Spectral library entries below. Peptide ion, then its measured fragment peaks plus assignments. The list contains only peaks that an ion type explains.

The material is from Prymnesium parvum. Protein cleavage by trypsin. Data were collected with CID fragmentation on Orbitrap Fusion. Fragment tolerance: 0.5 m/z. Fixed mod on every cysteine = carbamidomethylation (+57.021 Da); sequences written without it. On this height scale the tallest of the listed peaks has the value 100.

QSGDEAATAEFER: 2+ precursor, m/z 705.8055
"371.11","9" [b4-NH3]
"451.29","19" [y3]
"500.13","13" [b5-NH3]
"517.13","9" [b5]
"571.27","21" [b6-NH3]
"580.25","27" [y4]
"651.44","20" [y5]
"696.77","100" [parent-H2O(2+)]
"752.33","44" [y6]
"753.43","26" [y6 isotope]
"813.39","9" [b9-H2O]
"823.40","31" [y7]
"894.46","20" [y8]
Confidence in the match: firm

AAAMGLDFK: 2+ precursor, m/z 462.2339
"143.09","20" [b2]
"147.14","2" [y1]
"214.09","27" [b3]
"277.12","3" [y2-NH3]
"294.21","20" [y2]
"317.17","11" [a4]
"345.19","24" [b4]
"391.18","29" [y3-H2O or y7(2+)]
"402.21","6" [b5]
"403.22","2" [b5 isotope]
"409.25","11" [y3]
"426.82","3" [y8(2+)]
"453.20","14" [parent-H2O(2+)]
"515.29","9" [b6]
"522.31","9" [y4]
"579.38","82" [y5]
"630.35","15" [b7]
"710.38","43" [y6]
"777.40","4" [b8]
"781.43","100" [y7]
Confidence in the match: firm

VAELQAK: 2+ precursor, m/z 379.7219
"143.12","20" [a2]
"147.11","2" [y1]
"171.15","42" [b2]
"218.15","2" [y2]
"300.18","8" [b3]
"329.29","4" [y3-NH3]
"346.22","5" [y3]
"370.63","21" [parent-H2O(2+)]
"413.23","5" [b4]
"459.28","17" [y4]
"541.24","3" [b5]
"588.35","100" [y5]
"659.39","26" [y6]
Confidence in the match: firm

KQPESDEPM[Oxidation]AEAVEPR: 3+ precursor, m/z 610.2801
"240.05","25" [b2-NH3]
"272.16","33" [y2]
"401.20","55" [y3]
"482.26","23" [y4-H2O]
"500.31","74" [y4]
"508.55","68" [y9(2+)]
"571.29","61" [y5]
"629.98","30" [b11(2+)]
"700.43","29" [y6]
"714.74","25" [b13(2+)]
"786.96","30" [y14(2+)]
"814.44","100" [b7]
Confidence in the match: firm